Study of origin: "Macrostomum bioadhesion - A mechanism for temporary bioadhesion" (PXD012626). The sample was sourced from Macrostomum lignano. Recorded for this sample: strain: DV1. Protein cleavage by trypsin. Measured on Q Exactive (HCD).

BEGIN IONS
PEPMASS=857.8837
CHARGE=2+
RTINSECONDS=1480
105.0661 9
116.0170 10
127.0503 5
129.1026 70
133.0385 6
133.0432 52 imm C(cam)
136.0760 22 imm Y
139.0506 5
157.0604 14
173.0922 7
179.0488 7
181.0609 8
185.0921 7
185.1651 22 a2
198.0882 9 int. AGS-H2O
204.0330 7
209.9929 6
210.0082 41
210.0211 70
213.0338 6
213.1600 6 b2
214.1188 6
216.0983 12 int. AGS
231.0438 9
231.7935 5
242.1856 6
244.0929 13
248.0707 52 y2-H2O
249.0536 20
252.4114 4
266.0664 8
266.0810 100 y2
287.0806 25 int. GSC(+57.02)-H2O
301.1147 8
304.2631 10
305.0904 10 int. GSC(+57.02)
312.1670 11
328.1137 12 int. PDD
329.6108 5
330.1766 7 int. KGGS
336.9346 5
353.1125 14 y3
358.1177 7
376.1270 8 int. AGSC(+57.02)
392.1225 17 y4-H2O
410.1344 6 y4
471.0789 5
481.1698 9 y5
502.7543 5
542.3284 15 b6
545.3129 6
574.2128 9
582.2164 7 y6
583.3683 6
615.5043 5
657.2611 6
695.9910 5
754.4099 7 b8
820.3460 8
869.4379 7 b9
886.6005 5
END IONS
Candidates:
* VLKGGSPDDYTTAGSC(+57.02)S: 0.99
PTMs: carbamidomethylation on C16 | Formula: C70H111N19O29S | Bonds covered: 9 of 16 | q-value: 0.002 | Measured neutral mass: 1713.753 Da | Specificity: one end was not made by the enzyme | Residues whose order the peaks leave open: V1-L2, K3-S6, P7-D8, Y10-T11, C16-S17